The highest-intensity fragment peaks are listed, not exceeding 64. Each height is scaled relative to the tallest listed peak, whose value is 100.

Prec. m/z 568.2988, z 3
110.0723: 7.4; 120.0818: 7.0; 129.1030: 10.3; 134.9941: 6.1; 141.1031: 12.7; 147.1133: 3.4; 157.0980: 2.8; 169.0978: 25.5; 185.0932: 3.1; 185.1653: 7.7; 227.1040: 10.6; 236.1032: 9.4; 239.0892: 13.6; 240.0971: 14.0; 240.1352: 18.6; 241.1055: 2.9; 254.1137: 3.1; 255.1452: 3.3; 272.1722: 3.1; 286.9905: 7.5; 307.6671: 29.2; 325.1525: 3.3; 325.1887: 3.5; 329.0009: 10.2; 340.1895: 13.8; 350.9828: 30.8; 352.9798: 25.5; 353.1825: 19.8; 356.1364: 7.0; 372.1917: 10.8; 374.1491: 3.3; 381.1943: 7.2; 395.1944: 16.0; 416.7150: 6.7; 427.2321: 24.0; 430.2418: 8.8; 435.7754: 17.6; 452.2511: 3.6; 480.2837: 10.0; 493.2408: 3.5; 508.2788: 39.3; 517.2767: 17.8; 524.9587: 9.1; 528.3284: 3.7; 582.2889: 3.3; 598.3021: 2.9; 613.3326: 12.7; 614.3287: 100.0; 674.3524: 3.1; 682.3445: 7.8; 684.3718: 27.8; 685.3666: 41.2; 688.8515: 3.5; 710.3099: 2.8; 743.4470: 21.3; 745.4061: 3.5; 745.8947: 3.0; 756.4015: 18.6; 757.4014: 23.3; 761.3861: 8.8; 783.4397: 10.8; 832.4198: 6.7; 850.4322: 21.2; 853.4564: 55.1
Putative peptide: PAPEIPSSAPAAPSSAPR 0.99
Modified residues: none
Chemical formula: C74H119N21O25
Monoisotopic mass: 1701.8686 Da
Precursor mass error: +3.5 ppm
Share of listed intensity explained: 57%
Cleavages seen: 10 of 17
Precursor neutral mass: 1701.875 Da
Order taken from the database: P1-A2, P3-E4, P6-A9, S15-A16, P17-R18
Peak assignments:
ion	m/z
y6	614.33
y9	853.46
y7	685.37
b5	508.28
y6^2+	307.67
b2	169.10
y9^2+	427.23
b9	850.43
int(APA)	240.14
y8	756.40
y5	517.28
b4	395.19
int(PEI)	340.19
a2	141.10
int(PE)	227.10
a5	480.28
b8-18	761.39
y4	430.24
b9-18	832.42
y2-17	255.15
b7-18	674.35
int(PS)	185.09
y2	272.17
y13^2+	598.30
int(PS-28)	157.10

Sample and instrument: Source organism: Homo sapiens. The data were collected using HCD fragmentation.